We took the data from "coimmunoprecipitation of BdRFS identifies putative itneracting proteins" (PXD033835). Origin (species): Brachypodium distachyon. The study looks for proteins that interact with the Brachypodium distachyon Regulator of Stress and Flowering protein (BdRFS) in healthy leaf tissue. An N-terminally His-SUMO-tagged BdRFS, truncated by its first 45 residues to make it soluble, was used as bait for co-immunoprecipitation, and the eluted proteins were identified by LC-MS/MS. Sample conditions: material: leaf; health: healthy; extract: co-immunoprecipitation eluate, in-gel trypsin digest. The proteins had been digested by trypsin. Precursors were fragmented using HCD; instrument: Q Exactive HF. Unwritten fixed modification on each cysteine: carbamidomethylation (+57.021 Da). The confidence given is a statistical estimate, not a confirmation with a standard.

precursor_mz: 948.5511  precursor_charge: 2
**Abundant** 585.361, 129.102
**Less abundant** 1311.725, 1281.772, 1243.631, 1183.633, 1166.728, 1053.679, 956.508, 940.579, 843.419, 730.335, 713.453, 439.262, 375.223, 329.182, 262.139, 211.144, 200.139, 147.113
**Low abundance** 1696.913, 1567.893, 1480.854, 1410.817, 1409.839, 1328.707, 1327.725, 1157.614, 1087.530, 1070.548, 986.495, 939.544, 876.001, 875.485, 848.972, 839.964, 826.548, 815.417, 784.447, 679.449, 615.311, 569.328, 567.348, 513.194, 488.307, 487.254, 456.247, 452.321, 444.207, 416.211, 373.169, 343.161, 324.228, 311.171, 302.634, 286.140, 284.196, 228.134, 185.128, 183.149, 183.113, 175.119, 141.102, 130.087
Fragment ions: 147.11 [y1 +K], 262.14 [y2 +D], 375.22 [y3 +I], 488.31 [y4 +L], 585.36 [y5 +P], 713.45 [y6 +K], 826.55 [y7 +L], 940.58 [y8 +N], 1053.68 [y9 +L], 1281.77 [y11 +DI], 1409.84 [y12 +Q], 1480.85 [y13 +A], 1567.89 [y14 +S], 784.45 [y14^2], 848.97 [y15^2 +E], 200.14 [b2 +AK], 329.18 [b3 +E], 416.21 [b4 +S], 487.25 [b5 +A], 615.31 [b6 +Q], 730.34 [b7 +D], 843.42 [b8 +I], 956.51 [b9 +L], 1070.55 [b10 +N], 1183.63 [b11 +L], 1311.73 [b12 +K], 875.49 [b16^2], 129.10 [y1-H2O], 130.09 [y1-NH3], 567.35 [y5-H2O], 839.96 [y15-H2O^2], 183.11 [b2-NH3], 311.17 [b3-H2O], 939.54 [p-H2O^2], 183.15 [internal PL-CO], 211.14 [internal PL], 228.13 [internal LN], 324.23 [internal PLI], 452.32 [internal LKPL], 456.25 [internal DILN]
Sequence: AKESAQDILNLKPLIDK
ID confidence: 99%
PTMs: none; Calculated mass: 1895.0728 Da; Precursor error: +7.8 ppm; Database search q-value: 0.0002; Protein match: Uncharacterized protein (BRADI_1g25430v3, A0A2K2DL14); Taxon: Brachypodium distachyon; Measured neutral mass: 1895.088 Da
Further peaks fit a co-eluting peptide: AIVAANIGVTPSNDGEVIR/2 at m/z 948.52, with 175.12 [y1], 185.13 [b2], 284.20 [b3], 986.50 [y9], 1087.53 [y10], 1243.63 [y12]